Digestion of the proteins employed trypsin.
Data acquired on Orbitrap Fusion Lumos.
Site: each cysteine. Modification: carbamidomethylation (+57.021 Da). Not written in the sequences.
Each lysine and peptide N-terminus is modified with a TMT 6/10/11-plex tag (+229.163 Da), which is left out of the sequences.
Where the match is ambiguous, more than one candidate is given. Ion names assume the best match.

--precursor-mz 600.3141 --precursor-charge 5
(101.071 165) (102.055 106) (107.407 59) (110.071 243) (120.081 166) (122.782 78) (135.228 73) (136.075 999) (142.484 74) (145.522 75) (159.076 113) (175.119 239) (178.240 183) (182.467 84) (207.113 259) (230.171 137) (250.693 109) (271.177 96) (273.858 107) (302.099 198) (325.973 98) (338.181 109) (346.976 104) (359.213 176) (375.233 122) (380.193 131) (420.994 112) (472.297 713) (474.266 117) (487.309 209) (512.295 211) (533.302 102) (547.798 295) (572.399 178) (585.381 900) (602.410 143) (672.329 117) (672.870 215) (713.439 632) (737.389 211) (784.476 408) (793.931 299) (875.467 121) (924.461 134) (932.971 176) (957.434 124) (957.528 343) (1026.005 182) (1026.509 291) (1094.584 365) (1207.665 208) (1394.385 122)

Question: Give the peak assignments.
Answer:
ion	m/z
y1 +R	175.119
y3 +SL	375.233
y4 +H	512.295
y8	957.528
y9 +H	1094.584
y9^2	547.798
y10 +L	1207.665
y11^2 +H	672.870
y12^2 +E	737.389
y13^2 +I	793.931
y14^2 +Y	875.467
y15^2 +D	932.971
y17^2 +GE	1026.005
b1 +E	359.213
b2 +L	472.297
b3 +L	585.381
b4 +Q	713.439
b5 +A	784.476
y2-NH3	271.177
y15-NH3^2	924.461
internal-GED	302.099
internal-LHS	338.181
internal-IEH	380.193
Q immonium	101.071
E immonium	102.055
H immonium	110.071
F immonium	120.081
Y immonium	136.075
cleaved tag	230.171
y17^2 13C	1026.509

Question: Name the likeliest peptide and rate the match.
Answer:
* ELLQAYGEDYIEHLHGQFLHSLR, 99%

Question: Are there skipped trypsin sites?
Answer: No, none.

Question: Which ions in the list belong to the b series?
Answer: b1, b2, b3, b4 and b5.